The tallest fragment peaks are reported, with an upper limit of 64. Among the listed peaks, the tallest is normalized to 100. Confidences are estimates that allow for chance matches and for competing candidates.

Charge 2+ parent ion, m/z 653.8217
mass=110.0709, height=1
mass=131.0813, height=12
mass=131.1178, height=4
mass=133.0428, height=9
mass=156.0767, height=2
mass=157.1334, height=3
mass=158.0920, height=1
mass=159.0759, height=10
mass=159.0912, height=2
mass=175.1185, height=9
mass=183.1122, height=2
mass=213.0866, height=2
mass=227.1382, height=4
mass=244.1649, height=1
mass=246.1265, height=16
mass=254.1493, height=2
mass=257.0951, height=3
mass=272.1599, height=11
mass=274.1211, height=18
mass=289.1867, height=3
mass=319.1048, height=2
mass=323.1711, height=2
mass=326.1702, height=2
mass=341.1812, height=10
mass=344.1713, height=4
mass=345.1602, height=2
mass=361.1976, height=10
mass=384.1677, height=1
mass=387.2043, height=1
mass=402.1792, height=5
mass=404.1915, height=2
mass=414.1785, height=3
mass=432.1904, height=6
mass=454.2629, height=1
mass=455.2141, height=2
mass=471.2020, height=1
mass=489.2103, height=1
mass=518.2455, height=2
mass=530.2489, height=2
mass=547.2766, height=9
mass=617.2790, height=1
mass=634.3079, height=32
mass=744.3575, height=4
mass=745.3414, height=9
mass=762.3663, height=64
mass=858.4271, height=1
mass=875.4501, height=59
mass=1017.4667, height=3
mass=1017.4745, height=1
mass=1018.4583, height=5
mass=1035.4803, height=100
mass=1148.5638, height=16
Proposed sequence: SAIC[+57.0215]IQSWWR
Confidence in the match: very high, 99%
Calculated mass: 1305.6288 Da
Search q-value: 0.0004
Annotation:
mass=110.0709, height=1 [?]
mass=131.0813, height=12 [a2]
mass=131.1178, height=4 [?]
mass=133.0428, height=9 [Imm-C(cam)]
mass=156.0767, height=2 [?]
mass=157.1334, height=3 [?]
mass=158.0920, height=1 [y1-NH3]
mass=159.0759, height=10 [b2]
mass=159.0912, height=2 [Imm-W]
mass=175.1185, height=9 [y1]
mass=183.1122, height=2 [?]
mass=213.0866, height=2 [?]
mass=227.1382, height=4 [?]
mass=244.1649, height=1 [a3]
mass=246.1265, height=16 [internal IC[+57.0215]-CO]
mass=254.1493, height=2 [b3-H2O]
mass=257.0951, height=3 [?]
mass=272.1599, height=11 [b3]
mass=274.1211, height=18 [internal IC[+57.0215]]
mass=289.1867, height=3 [?]
mass=319.1048, height=2 [?]
mass=323.1711, height=2 [?]
mass=326.1702, height=2 [?]
mass=341.1812, height=10 [?]
mass=344.1713, height=4 [y2-NH3]
mass=345.1602, height=2 [internal AIC[+57.0215]]
mass=361.1976, height=10 [y2]
mass=384.1677, height=1 [?]
mass=387.2043, height=1 [internal IC[+57.0215]I]
mass=402.1792, height=5 [internal C[+57.0215]IQ]
mass=404.1915, height=2 [?]
mass=414.1785, height=3 [b4-H2O]
mass=432.1904, height=6 [b4]
mass=454.2629, height=1 [?]
mass=455.2141, height=2 [?]
mass=471.2020, height=1 [?]
mass=489.2103, height=1 [internal C[+57.0215]IQS]
mass=518.2455, height=2 [y7^2]
mass=530.2489, height=2 [y3-NH3]
mass=547.2766, height=9 [y3]
mass=617.2790, height=1 [y4-NH3]
mass=634.3079, height=32 [y4]
mass=744.3575, height=4 [y5-H2O]
mass=745.3414, height=9 [y5-NH3]
mass=762.3663, height=64 [y5]
mass=858.4271, height=1 [y6-NH3]
mass=875.4501, height=59 [y6]
mass=1017.4667, height=3 [?]
mass=1017.4745, height=1 [y7-H2O]
mass=1018.4583, height=5 [y7-NH3]
mass=1035.4803, height=100 [y7]
mass=1148.5638, height=16 [y8]

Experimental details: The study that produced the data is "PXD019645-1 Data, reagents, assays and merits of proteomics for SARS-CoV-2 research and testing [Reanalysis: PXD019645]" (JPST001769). Digestion of the proteins employed trypsin. The instrument in this experiment was Orbitrap Fusion Lumos.